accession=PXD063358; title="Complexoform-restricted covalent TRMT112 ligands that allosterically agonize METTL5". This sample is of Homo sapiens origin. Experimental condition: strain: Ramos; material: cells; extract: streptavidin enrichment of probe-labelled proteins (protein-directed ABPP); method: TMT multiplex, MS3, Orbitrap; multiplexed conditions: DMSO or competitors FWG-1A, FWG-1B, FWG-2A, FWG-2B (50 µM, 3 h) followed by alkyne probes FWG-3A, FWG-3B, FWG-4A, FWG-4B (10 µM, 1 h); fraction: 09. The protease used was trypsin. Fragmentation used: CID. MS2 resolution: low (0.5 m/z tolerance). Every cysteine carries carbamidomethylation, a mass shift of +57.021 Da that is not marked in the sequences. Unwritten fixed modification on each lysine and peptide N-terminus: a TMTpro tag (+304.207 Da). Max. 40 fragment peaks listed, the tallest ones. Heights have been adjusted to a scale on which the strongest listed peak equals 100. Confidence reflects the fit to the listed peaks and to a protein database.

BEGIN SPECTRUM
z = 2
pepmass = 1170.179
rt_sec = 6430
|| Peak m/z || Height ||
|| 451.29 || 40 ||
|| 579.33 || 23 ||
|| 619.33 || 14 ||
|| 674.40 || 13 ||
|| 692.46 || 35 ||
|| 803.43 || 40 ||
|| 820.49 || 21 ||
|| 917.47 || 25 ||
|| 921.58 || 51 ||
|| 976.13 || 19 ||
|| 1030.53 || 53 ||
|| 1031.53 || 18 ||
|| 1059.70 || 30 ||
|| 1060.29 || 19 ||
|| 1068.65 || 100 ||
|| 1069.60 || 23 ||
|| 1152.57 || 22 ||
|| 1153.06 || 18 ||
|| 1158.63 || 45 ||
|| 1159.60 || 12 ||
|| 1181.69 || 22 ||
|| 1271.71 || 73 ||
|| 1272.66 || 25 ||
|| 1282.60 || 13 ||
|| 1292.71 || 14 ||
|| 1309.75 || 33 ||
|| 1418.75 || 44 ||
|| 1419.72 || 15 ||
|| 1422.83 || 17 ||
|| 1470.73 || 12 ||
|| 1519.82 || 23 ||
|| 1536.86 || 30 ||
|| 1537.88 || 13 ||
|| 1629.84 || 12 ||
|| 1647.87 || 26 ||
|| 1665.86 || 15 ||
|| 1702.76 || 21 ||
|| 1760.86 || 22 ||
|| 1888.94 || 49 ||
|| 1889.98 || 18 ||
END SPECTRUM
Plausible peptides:
* LQQENLQIFTQLQK (99%)
Molecular formula: C93[13C]14H177N23[15N]4O30 | Theoretical neutral mass: 2338.3506 Da | Species: Homo sapiens | Measured neutral mass: 2338.343 Da
Marked peaks: y6 at 1068.65; b8 at 1271.71; b6 at 1030.53; y5 at 921.58; b13 at 1888.94; b7 at 1158.63; b9 at 1418.75; y1 at 451.29; b4 at 803.43; y3 at 692.46; y8 at 1309.75; y10 at 1536.86; b11 at 1647.87; b5 at 917.47; b8 13C at 1272.66; b10 at 1519.82; y6 13C at 1069.60; y2 at 579.33; y7 at 1181.69; b12 at 1760.86; y4 at 820.49; b6 13C at 1031.53; b13 13C at 1889.98; y9 at 1422.83; y11 at 1665.86; b9 13C at 1419.72; y8-NH3 at 1292.71; y10 13C at 1537.88; b3 at 674.40; b7 13C at 1159.60; b11-H2O at 1629.84